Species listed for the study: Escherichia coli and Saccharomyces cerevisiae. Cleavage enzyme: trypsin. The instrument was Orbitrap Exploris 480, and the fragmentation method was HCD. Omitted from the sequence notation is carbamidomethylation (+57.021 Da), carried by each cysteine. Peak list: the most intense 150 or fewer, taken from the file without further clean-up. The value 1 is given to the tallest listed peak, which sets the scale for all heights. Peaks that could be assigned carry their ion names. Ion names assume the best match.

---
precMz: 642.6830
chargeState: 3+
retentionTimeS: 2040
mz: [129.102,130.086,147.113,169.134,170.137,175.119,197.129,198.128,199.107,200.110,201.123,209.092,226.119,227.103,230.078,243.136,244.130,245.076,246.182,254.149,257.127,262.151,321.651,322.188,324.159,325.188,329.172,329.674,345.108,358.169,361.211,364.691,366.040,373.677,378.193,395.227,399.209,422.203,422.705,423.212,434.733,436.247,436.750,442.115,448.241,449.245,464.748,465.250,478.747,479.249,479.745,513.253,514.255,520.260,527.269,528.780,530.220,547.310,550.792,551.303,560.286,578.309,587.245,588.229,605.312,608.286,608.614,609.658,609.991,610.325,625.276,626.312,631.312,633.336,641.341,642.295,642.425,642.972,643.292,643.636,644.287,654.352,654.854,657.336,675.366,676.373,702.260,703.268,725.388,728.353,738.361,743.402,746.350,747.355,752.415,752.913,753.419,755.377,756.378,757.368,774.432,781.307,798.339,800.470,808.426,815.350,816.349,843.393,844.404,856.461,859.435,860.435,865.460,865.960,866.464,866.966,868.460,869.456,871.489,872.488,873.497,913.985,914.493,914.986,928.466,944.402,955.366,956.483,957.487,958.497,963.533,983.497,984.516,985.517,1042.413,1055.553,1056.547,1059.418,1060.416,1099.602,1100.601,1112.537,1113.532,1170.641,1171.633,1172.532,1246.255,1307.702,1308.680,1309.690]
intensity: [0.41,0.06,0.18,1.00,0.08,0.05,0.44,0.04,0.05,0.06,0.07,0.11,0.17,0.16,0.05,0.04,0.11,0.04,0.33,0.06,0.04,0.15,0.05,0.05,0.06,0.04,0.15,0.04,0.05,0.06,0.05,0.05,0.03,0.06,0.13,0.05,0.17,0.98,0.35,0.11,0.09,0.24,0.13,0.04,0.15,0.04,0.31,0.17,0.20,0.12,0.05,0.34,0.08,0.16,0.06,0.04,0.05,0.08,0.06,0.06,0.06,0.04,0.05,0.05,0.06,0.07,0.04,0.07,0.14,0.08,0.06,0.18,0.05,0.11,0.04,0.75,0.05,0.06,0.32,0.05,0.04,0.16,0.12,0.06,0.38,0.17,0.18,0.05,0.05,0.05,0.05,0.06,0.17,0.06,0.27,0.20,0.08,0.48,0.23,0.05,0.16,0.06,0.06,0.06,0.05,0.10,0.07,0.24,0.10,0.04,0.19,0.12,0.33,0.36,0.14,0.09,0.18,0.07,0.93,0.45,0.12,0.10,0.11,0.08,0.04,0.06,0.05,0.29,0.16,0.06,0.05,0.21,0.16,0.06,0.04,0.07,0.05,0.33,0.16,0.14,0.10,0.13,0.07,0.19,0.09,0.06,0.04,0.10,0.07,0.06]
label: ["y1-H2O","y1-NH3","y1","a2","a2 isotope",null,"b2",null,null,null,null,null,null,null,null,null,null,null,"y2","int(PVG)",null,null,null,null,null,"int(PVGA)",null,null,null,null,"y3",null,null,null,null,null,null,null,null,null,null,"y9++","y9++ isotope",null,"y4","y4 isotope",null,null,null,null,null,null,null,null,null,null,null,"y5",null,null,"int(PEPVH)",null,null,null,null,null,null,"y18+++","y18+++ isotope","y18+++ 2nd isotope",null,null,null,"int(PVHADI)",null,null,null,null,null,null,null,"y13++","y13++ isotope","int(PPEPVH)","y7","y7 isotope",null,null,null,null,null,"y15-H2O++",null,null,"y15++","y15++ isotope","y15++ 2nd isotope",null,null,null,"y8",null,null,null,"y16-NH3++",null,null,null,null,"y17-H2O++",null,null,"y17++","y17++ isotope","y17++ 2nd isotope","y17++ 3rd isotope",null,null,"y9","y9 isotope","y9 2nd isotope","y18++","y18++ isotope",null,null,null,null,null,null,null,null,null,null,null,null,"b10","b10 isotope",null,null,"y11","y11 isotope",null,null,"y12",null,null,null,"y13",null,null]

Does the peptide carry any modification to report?
No reportable modification.

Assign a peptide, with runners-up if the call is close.
1. VPPEPVHADIPVGAVSDVK | confident